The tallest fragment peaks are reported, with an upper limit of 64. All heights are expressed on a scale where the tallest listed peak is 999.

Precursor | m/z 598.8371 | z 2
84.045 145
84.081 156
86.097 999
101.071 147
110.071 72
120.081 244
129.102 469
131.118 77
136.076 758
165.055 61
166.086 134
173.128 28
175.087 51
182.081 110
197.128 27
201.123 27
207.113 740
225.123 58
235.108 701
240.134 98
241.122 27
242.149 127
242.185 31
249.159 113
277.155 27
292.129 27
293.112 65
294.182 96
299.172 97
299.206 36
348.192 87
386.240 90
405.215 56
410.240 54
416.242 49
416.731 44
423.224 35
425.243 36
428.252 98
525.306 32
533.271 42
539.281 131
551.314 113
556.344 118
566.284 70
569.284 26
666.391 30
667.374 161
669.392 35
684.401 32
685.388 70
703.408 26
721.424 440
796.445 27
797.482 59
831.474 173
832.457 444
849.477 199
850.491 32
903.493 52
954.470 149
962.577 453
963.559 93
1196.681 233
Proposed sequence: AYIQGLKEKF
Confidence in the match: very strong
Alternatives: none
Modifications: none
Backbone bonds with an ion: 8 of 9
Organism: Homo sapiens
Measured neutral mass: 1195.660 Da
Residues the ladder does not order: A1-Y2
Fragment annotation:
166.09  y1
294.18  y2
423.22  y3
551.31  y4
721.42  y6
849.48  y7
425.24  y7++
962.58  y8
235.11  b2
348.19  b3
533.27  b5
903.49  b8
277.16  y2-NH3
405.22  y3-H2O
703.41  y6-H2O
831.47  y7-H2O
832.46  y7-NH3
416.24  y7-H2O++
416.73  y7-NH3++
207.11  a2
242.15  IQ internal
242.19  LK internal
299.17  IQG internal
299.21  GLK internal
386.24  KEK internal
428.25  GLKE internal
84.05  E-H2O immonium
84.08  K-NH3 immonium
86.10  L/I immonium
101.07  Q immonium
120.08  F immonium
136.08  Y immonium

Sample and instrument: Sample species: Homo sapiens. Conditions of this sample: extract: MHC class I immunoprecipitated peptides. Enzyme: none (no digestion step). Instrument for these spectra: orbitrap.